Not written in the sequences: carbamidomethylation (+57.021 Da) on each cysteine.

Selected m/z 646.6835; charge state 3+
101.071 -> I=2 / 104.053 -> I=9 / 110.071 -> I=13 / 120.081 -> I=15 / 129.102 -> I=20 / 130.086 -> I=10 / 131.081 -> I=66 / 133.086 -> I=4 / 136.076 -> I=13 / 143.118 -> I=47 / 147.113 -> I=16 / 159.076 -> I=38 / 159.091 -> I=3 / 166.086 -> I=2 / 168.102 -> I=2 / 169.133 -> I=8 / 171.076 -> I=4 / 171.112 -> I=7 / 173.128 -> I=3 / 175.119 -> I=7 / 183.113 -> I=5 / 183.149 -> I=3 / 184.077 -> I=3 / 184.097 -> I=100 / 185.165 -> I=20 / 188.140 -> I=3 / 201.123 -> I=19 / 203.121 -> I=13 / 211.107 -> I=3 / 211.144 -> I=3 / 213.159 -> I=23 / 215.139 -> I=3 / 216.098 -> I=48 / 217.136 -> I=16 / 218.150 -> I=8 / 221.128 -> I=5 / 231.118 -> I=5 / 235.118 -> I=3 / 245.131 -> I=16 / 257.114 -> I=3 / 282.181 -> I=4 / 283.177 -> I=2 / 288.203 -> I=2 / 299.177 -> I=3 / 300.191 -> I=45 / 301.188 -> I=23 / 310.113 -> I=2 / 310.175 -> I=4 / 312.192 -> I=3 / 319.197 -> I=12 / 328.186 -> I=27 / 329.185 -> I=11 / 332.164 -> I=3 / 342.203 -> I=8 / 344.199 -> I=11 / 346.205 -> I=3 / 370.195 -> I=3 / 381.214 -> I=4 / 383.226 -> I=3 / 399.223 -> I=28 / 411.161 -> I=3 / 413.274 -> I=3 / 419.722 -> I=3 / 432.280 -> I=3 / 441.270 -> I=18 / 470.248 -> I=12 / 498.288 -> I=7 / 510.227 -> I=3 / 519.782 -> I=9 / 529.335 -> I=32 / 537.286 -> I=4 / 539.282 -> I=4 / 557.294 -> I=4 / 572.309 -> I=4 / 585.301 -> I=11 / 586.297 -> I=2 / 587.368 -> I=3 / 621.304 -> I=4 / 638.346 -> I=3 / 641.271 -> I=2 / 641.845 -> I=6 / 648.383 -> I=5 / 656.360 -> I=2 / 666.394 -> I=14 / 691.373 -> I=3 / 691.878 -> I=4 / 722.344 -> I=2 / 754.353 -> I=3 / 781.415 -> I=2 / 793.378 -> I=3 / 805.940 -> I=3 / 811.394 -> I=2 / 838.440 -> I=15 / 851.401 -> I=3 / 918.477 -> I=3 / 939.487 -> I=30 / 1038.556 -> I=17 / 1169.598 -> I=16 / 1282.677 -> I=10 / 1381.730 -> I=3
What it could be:
1. SAGIK(+100.02)VIMVTGDHPITAK - 99%
Modifications: succinylation on K5; Molecular formula: C85H144N22O27S; Theoretical neutral mass: 1937.0292 Da; Precursor mass error: -0.3 ppm; Share of listed intensity explained: 77%; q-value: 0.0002; Residues the ladder does not order: S1-A2
Explained peaks:
ion	m/z
imm M	104.053
imm H	110.071
y1-H2O	129.102
y1-NH3	130.086
a2	131.081
internal-GI-CO	143.118
y1	147.113
b2	159.076
internal-GI	171.112
internal-PI-CO	183.149
internal-VI-CO	185.165
y2-NH3	201.123
internal-MV-CO	203.121
internal-PI	211.144
internal-VI	213.159
internal-IT	215.139
b3	216.098
internal-IM-CO	217.136
y2	218.150
internal-MV	231.118
internal-HP	235.118
internal-IM	245.131
internal-K(+100.02)V-CO	300.191
y3-H2O	301.188
internal-GDH	310.113
internal-PIT	312.192
y3	319.197
internal-K(+100.02)V	328.186
b4	329.185
internal-MVT	332.164
internal-IK(+100.02)	342.203
internal-VIM	344.199
internal-PITA	383.226
internal-GIK(+100.02)	399.223
internal-TGDH	411.161
y8++	419.722
y4	432.280
internal-IK(+100.02)V	441.270
y9++	470.248
internal-GIK(+100.02)V	498.288
y10++	519.782
y5	529.335
b5-H2O	539.282
b5	557.294
internal-K(+100.02)VIM	572.309
y11++	585.301
b6-H2O	638.346
y12++	641.845
y6-H2O	648.383
b6	656.360
y6	666.394
y13++	691.373
y13++ isotope	691.878
y7	781.415
y8	838.440
y9	939.487
y10	1038.556
y11	1169.598
y12	1282.677

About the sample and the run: Sample species: Mus musculus. Sample details: strain: C57BL/6; material: brain tissue; treatment: sham (saline injection); time: 3 days after surgery; extract: succinyllysine-enriched peptides. The peptides come from proteins digested with trypsin. Fragment spectra were generated by HCD and measured on Q Exactive HF.